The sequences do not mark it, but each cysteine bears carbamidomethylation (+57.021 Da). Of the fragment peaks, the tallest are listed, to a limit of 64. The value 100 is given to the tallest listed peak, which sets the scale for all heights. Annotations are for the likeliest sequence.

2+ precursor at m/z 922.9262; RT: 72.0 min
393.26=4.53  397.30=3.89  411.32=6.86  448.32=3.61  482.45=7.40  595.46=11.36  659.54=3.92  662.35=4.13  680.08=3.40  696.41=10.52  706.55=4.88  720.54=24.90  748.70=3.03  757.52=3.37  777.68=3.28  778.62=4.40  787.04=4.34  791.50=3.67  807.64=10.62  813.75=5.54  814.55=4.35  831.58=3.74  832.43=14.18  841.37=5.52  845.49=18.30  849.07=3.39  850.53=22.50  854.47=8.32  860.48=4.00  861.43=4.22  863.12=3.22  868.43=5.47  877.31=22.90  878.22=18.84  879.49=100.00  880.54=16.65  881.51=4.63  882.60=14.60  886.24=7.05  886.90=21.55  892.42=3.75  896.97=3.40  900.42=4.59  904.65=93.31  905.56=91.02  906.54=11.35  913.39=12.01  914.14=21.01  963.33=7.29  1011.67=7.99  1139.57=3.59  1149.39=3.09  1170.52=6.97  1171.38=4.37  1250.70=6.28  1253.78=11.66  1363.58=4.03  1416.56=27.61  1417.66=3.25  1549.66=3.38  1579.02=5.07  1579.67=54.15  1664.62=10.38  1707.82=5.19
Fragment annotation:
411.32	b3-H2O
482.45	y3
595.46	y4
696.41	y5
706.55	b5
845.49	y12-H2O^2+
854.47	y12^2+
882.60	y6
914.14	p-H2O^2+
963.33	b7
1011.67	y7
1139.57	y8
1250.70	b9
1253.78	y9
1363.58	b10
1416.56	y10
1417.66	y10 13C
1549.66	b11
1579.67	y11
1664.62	b12
1707.82	y12
Putative peptide: HQYYNQEWTLWDR[Label:13C(6)]
Probability: 99%
PTMs: a heavy SILAC label on R13; Chemical formula: C79[13C]6H111N23O24; Calculated mass: 1843.8374 Da; Bond coverage: 12 of 12; Source protein: Ubiquitin-like modifier-activating enzyme 1 (Uba1, Q02053); Protein positions: 945-957; Taxon: Mus musculus

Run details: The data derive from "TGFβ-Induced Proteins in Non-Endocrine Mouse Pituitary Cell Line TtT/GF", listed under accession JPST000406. This sample is of Mus musculus origin. Sample details: strain: TtT/GF; material: cultured cells; silac mix: vehicle (light) and SB431542 TGFβ receptor I inhibitor (heavy); fraction: fraction 6. Proteins were cut into peptides with trypsin. Analysis was carried out on LTQ Orbitrap. Fragment tolerance: 0.5 m/z.